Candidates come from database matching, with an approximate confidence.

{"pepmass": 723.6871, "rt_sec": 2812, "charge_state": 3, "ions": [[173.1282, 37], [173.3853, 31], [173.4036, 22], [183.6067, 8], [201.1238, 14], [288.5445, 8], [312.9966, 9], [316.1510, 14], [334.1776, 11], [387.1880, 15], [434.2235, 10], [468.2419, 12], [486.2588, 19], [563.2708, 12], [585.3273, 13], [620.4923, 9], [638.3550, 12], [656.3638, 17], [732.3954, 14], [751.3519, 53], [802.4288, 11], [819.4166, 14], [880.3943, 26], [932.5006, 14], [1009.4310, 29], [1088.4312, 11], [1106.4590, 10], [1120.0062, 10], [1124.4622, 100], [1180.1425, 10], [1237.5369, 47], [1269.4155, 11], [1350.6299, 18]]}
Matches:
* SLDAVVAYLIDEESTESEAK 0.99
Modifications: none; Formula: C93H149N21O38; Precursor error: +1.0 ppm; Share of listed intensity explained: 76%; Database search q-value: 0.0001; Protein match: Type I restriction enzyme EcoKI subunit R (FEAC_19760, A0A0D8FT05); Protein's organism: Ferrimicrobium acidiphilum; Order not fixed by the main ion series: S1-L2, S14-T15, S17-K20
Matched peaks: 1124.4622 = y10, 751.3519 = y7, 1237.5369 = y11, 173.1282 = a2, 1009.4310 = y9, 880.3943 = y8, 486.2588 = b5, 1350.6299 = y12, 656.3638 = b7, 387.1880 = b4, 201.1238 = b2, 819.4166 = b8, 316.1510 = b3, 932.5006 = b9, 585.3273 = b6, 563.2708 = y5, 468.2419 = b5-H2O, 638.3550 = b7-H2O, 334.1776 = internal VAY, 434.2235 = y4, 1106.4590 = y10-H2O

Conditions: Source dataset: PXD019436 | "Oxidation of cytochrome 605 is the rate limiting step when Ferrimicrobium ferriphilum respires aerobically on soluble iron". The origin of the sample is Ferrimicrobium acidiphilum DSM 19497. Sample conditions: run type: fraction series; strain: DSM 19497; material: cells; fraction: basic reverse phase fraction 09. The proteins had been digested by trypsin. Instrument: Orbitrap Fusion (fragmentation by HCD).